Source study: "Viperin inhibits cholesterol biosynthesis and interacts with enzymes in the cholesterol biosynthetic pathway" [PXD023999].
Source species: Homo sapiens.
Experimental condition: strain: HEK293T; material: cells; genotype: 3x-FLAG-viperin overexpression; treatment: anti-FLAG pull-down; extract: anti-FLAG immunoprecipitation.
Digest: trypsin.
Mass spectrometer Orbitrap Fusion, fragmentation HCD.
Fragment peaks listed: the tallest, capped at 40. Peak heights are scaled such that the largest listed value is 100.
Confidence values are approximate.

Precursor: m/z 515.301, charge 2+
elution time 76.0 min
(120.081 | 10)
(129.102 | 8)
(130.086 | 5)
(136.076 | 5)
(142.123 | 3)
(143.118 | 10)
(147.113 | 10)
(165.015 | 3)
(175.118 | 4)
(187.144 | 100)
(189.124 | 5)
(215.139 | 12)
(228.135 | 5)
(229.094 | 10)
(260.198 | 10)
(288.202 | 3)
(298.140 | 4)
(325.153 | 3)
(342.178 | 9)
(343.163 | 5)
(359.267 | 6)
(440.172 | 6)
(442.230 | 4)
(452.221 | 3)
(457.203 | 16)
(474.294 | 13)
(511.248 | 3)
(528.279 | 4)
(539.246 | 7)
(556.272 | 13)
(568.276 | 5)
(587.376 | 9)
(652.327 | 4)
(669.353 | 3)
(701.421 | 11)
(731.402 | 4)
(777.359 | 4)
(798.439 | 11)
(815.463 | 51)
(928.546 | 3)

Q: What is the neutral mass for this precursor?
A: It is 1028.587 Da, since (m/z − 1.00728) × 2 gives that value.

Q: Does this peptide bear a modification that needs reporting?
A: No modification to report.

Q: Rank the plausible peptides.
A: TLNNIDVIK 0.99

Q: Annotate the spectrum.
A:
147.11 y1
260.20 y2
359.27 y3
474.29 y4
587.38 y5
701.42 y6
815.46 y7
928.55 y8
215.14 b2
129.10 y1-H2O
130.09 y1-NH3
798.44 y7-NH3
187.14 a2
228.14 internal LN
229.09 internal NN
342.18 internal LNN
343.16 internal NID
442.23 internal NIDV
457.20 internal NNID

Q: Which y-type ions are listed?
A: y1, y2, y3, y4, y5, y6, y7 and y8.

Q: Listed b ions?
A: b2.

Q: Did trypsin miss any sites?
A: No.